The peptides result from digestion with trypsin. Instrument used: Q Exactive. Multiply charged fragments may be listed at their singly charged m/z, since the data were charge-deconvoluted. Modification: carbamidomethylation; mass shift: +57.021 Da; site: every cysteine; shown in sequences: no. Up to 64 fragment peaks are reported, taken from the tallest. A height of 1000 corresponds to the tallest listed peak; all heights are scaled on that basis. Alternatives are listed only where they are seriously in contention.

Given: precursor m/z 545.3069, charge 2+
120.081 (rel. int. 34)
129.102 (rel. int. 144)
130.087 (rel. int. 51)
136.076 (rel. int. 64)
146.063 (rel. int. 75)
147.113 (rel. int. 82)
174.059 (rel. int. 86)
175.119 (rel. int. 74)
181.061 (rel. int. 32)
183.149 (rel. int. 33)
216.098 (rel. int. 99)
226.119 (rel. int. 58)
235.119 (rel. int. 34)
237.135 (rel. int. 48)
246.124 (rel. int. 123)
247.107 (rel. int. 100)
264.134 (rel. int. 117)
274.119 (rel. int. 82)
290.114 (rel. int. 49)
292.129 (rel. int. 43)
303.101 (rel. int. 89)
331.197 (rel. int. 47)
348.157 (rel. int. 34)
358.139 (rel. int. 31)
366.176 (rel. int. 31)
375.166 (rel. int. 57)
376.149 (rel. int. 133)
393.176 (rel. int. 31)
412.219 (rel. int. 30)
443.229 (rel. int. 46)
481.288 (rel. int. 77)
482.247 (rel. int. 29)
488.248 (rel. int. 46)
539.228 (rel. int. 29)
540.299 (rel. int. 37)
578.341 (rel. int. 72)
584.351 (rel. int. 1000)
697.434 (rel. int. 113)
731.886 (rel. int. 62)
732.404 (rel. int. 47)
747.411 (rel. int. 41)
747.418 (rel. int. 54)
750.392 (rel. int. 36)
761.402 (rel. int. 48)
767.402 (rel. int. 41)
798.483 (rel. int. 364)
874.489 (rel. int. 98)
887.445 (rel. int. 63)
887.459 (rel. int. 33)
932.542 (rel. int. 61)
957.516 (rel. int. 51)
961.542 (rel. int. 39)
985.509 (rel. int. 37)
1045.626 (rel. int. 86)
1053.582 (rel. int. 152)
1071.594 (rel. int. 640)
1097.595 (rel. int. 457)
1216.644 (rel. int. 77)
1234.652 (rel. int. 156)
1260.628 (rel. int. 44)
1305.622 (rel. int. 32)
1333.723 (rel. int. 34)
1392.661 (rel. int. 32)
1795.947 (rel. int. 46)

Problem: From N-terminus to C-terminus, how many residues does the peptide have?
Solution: 9 residues in total.

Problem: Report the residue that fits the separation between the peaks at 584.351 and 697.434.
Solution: Gap 113.083: leucine or isoleucine (L/I), residue mass 113.084.

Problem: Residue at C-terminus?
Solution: Arginine, i.e. R.

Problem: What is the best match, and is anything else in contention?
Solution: QYTLPQAIR
How sure: confident

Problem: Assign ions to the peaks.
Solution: 175.119 = y1, 584.351 = y5, 697.434 = y6, 798.483 = y7, 961.542 = y8, 292.129 = b2, 393.176 = b3, 274.119 = b2-18, 375.166 = b3-18, 376.149 = b3-17, 488.248 = b4-18, 264.134 = a2, 136.076 = immonium Y

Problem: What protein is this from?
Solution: Gamma-glutamyltransferase (NEMVEDRAFT_v1g112072, A7SBB1), residues 484 to 492.